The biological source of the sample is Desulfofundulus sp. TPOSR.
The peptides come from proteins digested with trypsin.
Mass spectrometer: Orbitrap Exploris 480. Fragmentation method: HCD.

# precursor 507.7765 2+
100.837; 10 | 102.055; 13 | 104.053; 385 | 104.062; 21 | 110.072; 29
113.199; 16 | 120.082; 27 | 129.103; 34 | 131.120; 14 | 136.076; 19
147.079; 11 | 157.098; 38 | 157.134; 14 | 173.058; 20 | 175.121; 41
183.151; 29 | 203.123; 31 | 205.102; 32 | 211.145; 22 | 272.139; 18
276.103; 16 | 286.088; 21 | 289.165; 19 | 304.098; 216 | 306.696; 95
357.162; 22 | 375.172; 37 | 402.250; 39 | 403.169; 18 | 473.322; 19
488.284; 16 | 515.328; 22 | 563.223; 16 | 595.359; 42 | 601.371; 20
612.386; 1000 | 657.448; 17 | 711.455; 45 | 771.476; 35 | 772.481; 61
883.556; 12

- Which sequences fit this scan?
  GDMVPILNR
ID confidence: confident, 99%
Lower-ranked matches: none found

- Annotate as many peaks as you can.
  175.121 (y1), 289.165 (y2), 402.250 (y3), 515.328 (y4), 612.386 (y5), 306.696 (y5++), 711.455 (y6), 173.058 (b2), 304.098 (b3), 403.169 (b4), 272.139 (y2-NH3), 595.359 (y5-NH3), 286.088 (b3-H2O), 276.103 (a3), 375.172 (a4), 183.151 (PI-CO internal), 211.145 (PI internal), 104.053 (Imm-M)

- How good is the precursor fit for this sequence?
  Against the calculated m/z of 507.7737, the error is +5.6 ppm.